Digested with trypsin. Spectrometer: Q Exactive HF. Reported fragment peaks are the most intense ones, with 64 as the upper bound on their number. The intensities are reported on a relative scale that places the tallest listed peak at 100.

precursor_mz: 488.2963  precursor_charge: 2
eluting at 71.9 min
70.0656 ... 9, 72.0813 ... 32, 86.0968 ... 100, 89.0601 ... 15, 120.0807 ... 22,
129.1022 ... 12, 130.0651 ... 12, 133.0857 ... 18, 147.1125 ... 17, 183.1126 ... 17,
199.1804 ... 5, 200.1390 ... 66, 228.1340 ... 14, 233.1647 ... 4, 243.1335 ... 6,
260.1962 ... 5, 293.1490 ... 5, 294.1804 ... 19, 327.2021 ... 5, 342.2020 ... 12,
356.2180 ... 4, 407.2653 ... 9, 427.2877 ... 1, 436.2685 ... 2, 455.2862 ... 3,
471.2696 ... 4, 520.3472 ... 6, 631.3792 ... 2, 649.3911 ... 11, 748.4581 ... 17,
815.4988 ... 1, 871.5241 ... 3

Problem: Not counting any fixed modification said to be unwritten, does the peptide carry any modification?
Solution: No, there is none to report.

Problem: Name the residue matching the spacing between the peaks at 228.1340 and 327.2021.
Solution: The distance between the peaks is 99.0681, which fits the residue mass of valine (V), 99.0684.

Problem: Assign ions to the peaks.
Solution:
y1 +K	147.11
y2 +F	294.18
y3 +I	407.27
y4 +I	520.35
y5 +E	649.39
y6 +V	748.46
b2 +NI	228.13
b3 +V	327.20
y1-H2O	129.10
y5-H2O	631.38
a2	200.14
int. EI	243.13
int. IVE	342.20
int. EII	356.22
int. IVEI	455.29
imm V	72.08
imm L/I	86.10
imm F	120.08

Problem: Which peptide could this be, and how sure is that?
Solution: NIVEIIFK, probability 0.99

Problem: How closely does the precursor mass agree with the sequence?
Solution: Error in ppm: -2.1 (calculated m/z 488.2973).

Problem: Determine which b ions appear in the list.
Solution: b2 and b3.

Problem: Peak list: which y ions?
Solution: y1, y2, y3, y4, y5 and y6.

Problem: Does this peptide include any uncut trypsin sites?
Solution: Missed cleavages: none.